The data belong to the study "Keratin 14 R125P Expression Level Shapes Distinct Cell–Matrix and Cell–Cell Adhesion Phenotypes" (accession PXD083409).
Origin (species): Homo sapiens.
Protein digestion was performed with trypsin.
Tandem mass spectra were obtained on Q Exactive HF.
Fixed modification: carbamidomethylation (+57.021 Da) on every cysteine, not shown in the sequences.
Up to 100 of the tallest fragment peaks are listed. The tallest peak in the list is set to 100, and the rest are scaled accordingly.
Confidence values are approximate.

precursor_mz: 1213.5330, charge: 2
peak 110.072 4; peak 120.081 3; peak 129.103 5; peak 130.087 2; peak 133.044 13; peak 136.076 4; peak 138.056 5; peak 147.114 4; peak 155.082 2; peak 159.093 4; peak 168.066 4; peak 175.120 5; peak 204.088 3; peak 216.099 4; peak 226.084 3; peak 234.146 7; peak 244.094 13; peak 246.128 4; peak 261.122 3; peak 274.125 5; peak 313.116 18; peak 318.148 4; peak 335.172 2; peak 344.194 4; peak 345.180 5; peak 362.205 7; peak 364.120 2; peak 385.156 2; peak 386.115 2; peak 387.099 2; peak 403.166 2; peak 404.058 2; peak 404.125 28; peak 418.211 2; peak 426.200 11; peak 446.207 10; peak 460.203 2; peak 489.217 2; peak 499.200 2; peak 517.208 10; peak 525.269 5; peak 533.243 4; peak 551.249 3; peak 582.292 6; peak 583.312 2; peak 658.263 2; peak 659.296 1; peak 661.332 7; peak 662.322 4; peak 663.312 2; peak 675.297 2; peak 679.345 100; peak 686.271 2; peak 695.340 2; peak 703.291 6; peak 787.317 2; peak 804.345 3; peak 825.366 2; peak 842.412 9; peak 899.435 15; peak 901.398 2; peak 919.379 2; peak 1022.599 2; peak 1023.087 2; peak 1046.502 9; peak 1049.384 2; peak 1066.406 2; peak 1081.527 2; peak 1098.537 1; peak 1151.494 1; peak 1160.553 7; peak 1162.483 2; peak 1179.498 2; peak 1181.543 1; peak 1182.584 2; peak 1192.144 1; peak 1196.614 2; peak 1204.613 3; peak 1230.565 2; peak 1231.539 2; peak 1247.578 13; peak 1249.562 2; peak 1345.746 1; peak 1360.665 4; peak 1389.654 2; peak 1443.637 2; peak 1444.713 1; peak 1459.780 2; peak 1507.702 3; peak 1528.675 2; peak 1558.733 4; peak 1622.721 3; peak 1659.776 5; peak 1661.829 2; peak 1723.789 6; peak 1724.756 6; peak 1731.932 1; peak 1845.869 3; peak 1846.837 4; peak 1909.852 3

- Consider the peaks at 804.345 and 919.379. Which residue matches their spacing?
  Delta = 115.034; match: aspartate (D) (residue mass 115.027).

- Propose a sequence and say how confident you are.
  NECLWTDM(+15.99)LSNFGYPGYQSK 99%

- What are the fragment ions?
  120.081 (imm F); 129.103 (y1-H2O); 130.087 (y1-NH3); 133.044 (imm C(cam)); 136.076 (imm Y); 147.114 (y1); 155.082 (int PG); 159.093 (imm W); 216.099 (a2); 226.084 (b2-H2O); 234.146 (y2); 244.094 (b2); 246.128 (int CL-CO); 274.125 (int CL); 318.148 (int GYP); 344.194 (y3-H2O); 345.180 (y3-NH3); 362.205 (y3); 364.120 (int TDM(+15.99)); 385.156 (int ECL-H2O); 386.115 (b3-H2O); 387.099 (b3-NH3); 403.166 (int ECL); 404.125 (b3); 446.207 (int PGYQ); 460.203 (int CLW); 489.217 (a4); 499.200 (b4-H2O); 517.208 (b4); 525.269 (y4); 533.243 (int PGYQS); 582.292 (y5); 661.332 (y6-H2O); 662.322 (y6-NH3); 675.297 (a5); 679.345 (y6); 686.271 (b5-NH3); 703.291 (b5); 787.317 (b6-NH3); 804.345 (b6); 842.412 (y7); 899.435 (y8); 919.379 (b7); 1046.502 (y9); 1049.384 (b8-NH3); 1066.406 (b8); 1151.494 (a9); 1160.553 (y10); 1179.498 (b9); 1230.565 (y11-NH3); 1247.578 (y11); 1360.665 (y12); 1507.702 (y13); 1558.733 (y14-CH4SO); 1622.721 (y14); 1659.776 (y15-CH4SO); 1723.789 (y15); 1845.869 (y16-CH4SO); 1909.852 (y16)